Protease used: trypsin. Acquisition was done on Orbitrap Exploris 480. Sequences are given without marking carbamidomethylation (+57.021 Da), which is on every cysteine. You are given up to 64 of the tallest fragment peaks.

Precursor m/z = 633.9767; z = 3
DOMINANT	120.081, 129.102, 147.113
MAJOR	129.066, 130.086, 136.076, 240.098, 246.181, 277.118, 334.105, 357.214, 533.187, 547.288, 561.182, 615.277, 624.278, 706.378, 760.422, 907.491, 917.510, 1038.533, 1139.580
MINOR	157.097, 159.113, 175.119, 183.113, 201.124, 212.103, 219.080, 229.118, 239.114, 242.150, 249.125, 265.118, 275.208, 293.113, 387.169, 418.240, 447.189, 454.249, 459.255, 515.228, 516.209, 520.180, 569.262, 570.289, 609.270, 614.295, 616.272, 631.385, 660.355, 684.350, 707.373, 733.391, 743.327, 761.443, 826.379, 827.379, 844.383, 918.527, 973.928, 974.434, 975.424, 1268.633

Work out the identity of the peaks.
immonium F = 120.081, y1-H2O = 129.102, y1-NH3 = 130.086, y1 = 147.113, internal EV-CO = 201.124, internal EV = 229.118, b2-H2O = 239.114, b2-NH3 = 240.098, internal QI = 242.150, internal FE-CO = 249.125, y2 = 275.208, internal FE = 277.118, b3-NH3 = 387.169, y7++ = 454.249, b4-H2O = 515.228, b4-NH3 = 516.209, y9++ = 570.289, b5-H2O = 614.295, b5-NH3 = 615.277, y5 = 631.385, y11++ = 684.350, y6 = 760.422, b7-H2O = 844.383, y7 = 907.491, b8-H2O = 975.424, y8 = 1038.533, y9 = 1139.580, y10 = 1268.633

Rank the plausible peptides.
QQFEVETMFEDQIKK
Match confidence: secure

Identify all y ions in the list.
y1, y2, y5, y6, y7, y8, y9, y10 and y11.